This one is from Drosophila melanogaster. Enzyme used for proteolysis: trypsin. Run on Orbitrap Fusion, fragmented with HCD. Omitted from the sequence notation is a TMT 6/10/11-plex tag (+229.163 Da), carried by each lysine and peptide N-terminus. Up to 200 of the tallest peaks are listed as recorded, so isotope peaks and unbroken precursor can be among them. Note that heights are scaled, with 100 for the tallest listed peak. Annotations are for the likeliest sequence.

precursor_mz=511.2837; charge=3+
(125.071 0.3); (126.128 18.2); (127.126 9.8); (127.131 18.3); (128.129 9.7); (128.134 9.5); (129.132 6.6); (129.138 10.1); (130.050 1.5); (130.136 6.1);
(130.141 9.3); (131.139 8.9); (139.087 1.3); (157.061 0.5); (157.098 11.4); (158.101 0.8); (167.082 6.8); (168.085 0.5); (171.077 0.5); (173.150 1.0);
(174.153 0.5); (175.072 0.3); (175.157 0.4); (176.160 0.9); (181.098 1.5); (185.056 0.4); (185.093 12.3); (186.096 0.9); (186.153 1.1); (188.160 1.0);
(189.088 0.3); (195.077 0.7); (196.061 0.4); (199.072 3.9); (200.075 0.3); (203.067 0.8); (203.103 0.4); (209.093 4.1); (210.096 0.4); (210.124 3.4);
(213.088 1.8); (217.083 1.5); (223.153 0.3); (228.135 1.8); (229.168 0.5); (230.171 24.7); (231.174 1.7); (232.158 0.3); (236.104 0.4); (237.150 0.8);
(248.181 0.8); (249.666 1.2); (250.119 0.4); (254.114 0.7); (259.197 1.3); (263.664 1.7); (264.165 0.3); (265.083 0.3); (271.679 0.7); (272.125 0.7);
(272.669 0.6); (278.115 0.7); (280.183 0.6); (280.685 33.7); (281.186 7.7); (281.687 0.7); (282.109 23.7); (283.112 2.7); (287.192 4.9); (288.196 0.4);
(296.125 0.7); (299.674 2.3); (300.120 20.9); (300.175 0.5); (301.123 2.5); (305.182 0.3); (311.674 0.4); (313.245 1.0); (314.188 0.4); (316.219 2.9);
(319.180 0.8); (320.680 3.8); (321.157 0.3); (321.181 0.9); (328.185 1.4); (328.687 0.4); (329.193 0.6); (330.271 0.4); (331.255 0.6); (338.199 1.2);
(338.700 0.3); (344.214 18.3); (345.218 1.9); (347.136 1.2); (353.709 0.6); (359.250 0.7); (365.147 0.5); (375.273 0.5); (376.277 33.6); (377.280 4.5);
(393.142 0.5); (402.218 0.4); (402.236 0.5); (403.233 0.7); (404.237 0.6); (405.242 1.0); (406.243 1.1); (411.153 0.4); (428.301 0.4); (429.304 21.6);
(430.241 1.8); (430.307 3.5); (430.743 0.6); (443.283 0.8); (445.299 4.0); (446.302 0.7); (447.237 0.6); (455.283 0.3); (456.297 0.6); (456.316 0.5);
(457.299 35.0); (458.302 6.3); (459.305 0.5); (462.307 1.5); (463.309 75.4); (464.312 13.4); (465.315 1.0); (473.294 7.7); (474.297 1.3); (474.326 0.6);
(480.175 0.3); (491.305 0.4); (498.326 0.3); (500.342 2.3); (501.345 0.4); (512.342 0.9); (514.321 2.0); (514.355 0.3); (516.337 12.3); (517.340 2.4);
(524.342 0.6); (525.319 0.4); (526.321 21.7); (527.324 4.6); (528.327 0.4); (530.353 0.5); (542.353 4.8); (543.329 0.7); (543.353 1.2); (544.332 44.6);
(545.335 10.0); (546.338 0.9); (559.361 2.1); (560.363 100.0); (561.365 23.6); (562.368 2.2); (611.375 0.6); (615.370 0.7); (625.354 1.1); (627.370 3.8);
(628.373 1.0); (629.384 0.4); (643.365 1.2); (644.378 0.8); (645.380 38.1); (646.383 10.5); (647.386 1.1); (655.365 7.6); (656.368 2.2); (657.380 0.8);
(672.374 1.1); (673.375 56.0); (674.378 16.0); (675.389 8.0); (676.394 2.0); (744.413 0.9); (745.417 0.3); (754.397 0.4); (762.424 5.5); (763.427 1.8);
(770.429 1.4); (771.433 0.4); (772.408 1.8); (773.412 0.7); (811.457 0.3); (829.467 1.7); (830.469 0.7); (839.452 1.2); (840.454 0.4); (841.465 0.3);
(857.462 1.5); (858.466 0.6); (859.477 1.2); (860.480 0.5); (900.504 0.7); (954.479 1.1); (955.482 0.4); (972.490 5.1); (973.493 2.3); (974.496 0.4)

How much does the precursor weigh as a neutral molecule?
1530.829 Da, i.e. (m/z − 1.00728) × 3.

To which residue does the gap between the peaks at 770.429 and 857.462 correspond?
Gap of 87.033 observed, consistent with residue mass 87.032 for serine (S).

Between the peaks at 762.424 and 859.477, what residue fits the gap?
The observed gap, 97.053, agrees with the residue mass of proline (P), 97.053.

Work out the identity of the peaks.
* 126.128 = reporter ion
* 127.126 = reporter ion
* 127.131 = reporter ion
* 128.129 = reporter ion
* 128.134 = reporter ion
* 129.132 = reporter ion
* 129.138 = reporter ion
* 130.136 = reporter ion
* 130.141 = reporter ion
* 131.139 = reporter ion
* 157.098 = PS-CO internal
* 158.101 = PS-CO internal isotope
* 167.082 = PS-H2O internal
* 168.085 = PS-H2O internal isotope
* 175.072 = SD-CO internal
* 185.056 = SD-H2O internal
* 185.093 = PS internal
* 186.096 = PS internal isotope
* 189.088 = SE-CO internal
* 199.072 = SE-H2O internal
* 200.075 = SE-H2O internal isotope
* 203.067 = SD internal
* 213.088 = DP internal
* 217.083 = SE internal
* 223.153 = y2-H2O++
* 230.171 = cleaved tag
* 231.174 = cleaved tag isotope
* 232.158 = y2++
* 259.197 = a1
* 271.679 = y3-H2O++
* 280.685 = y3++
* 281.186 = y3++ isotope
* 281.687 = y3++ 2nd isotope
* 282.109 = PSD-H2O internal
* 283.112 = PSD-H2O internal isotope
* 287.192 = b1
* 288.196 = b1 isotope
* 300.120 = PSD internal
* 301.123 = PSD internal isotope
* 316.219 = a2
* 329.193 = y4-H2O++
* 338.199 = y4++
* 338.700 = y4++ isotope
* 344.214 = b2
* 345.218 = b2 isotope
* 359.250 = y1-NH3
* 376.277 = y1
* 377.280 = y1 isotope
* 429.304 = a3
* 430.241 = y6++
* 430.307 = a3 isotope
* 430.743 = y6++ isotope
* 445.299 = y2-H2O
* 446.302 = y2-H2O isotope
* 457.299 = b3
* 458.302 = b3 isotope
* 459.305 = b3 2nd isotope
* 463.309 = y2
* 464.312 = y2 isotope
* 465.315 = y2 2nd isotope
* 516.337 = a4
* 517.340 = a4 isotope
* 526.321 = b4-H2O
* 527.324 = b4-H2O isotope
* 528.327 = b4-H2O 2nd isotope
* 542.353 = y3-H2O
* 543.353 = y3-H2O isotope
* 544.332 = b4
* 545.335 = b4 isotope
* 546.338 = b4 2nd isotope
* 560.363 = y3
* 561.365 = y3 isotope
* 562.368 = y3 2nd isotope
* 645.380 = a5
* 646.383 = a5 isotope
* 647.386 = a5 2nd isotope
* 655.365 = b5-H2O
* 656.368 = b5-H2O isotope
* 657.380 = y4-H2O
* 673.375 = b5
* 674.378 = b5 isotope
* 744.413 = y5-H2O
* 745.417 = y5-H2O isotope
* 762.424 = y5
* 763.427 = y5 isotope
* 770.429 = b6
* 771.433 = b6 isotope
* 829.467 = a7
* 830.469 = a7 isotope
* 839.452 = b7-H2O
* 840.454 = b7-H2O isotope
* 857.462 = b7
* 858.466 = b7 isotope
* 859.477 = y6
* 860.480 = y6 isotope
* 954.479 = b8-H2O
* 955.482 = b8-H2O isotope
* 972.490 = b8
* 973.493 = b8 isotope
* 974.496 = b8 2nd isotope

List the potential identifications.
GGLSEPSDPSK
Match confidence: firm, 99%

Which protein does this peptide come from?
Bent, isoform F (bt, D1YSG0), residues 4664 to 4674.

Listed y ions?
y1, y2, y3, y4, y5 and y6.

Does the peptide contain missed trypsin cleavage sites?
There are none.